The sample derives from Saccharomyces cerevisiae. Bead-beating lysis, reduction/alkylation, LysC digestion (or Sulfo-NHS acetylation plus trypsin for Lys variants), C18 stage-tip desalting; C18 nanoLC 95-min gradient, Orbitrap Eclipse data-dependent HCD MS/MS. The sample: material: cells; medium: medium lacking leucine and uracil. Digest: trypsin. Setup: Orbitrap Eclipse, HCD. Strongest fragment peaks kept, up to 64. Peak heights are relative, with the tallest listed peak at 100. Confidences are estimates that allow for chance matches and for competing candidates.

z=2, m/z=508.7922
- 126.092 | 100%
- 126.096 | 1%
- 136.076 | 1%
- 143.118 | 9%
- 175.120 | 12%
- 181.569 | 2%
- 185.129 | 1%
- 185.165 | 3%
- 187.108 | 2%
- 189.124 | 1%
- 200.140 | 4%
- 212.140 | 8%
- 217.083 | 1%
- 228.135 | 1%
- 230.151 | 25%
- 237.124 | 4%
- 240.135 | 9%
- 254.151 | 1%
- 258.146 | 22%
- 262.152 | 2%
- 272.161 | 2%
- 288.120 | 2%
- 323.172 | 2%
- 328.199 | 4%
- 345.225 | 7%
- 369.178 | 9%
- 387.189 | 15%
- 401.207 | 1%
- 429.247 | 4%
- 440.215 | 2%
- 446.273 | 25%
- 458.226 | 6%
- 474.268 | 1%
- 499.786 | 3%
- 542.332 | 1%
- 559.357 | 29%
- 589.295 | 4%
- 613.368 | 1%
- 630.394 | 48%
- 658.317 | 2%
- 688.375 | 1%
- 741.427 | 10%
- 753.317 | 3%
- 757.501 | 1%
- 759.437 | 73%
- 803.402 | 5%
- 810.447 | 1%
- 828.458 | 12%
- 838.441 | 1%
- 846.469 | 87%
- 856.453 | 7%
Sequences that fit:
1. K[Acetyl]SEALTK[Acetyl]R (fairly high)
Modifications: acetylation on K1 and acetylation on K7
Chemical formula: C43H77N13O15
Theoretical neutral mass: 1015.5662 Da
Precursor mass error: +3.6 ppm
Intensity explained: 90%
Source protein: V-type proton ATPase subunit D (VMA8, P32610)
Protein's organism: Saccharomyces cerevisiae
Measured neutral mass: 1015.570 Da
Order not fixed by the main ion series: none
Fragment matches:
mz,ion
175.120,y1
345.225,y2
446.273,y3
559.357,y4
630.394,y5
759.437,y6
846.469,y7
258.146,b2
387.189,b3
458.226,b4
328.199,y2-NH3
429.247,y3-NH3
542.332,y4-NH3
613.368,y5-NH3
741.427,y6-H2O
828.458,y7-H2O
240.135,b2-H2O
369.178,b3-H2O
440.215,b4-H2O
143.118,a1
230.151,a2
499.786,parent-H2O 2+
185.129,int. AL
217.083,int. SE
254.151,int. TK[Acetyl]-H2O
272.161,int. TK[Acetyl]
288.120,int. SEA
401.207,int. SEAL
126.092,imm K(ac)-NH3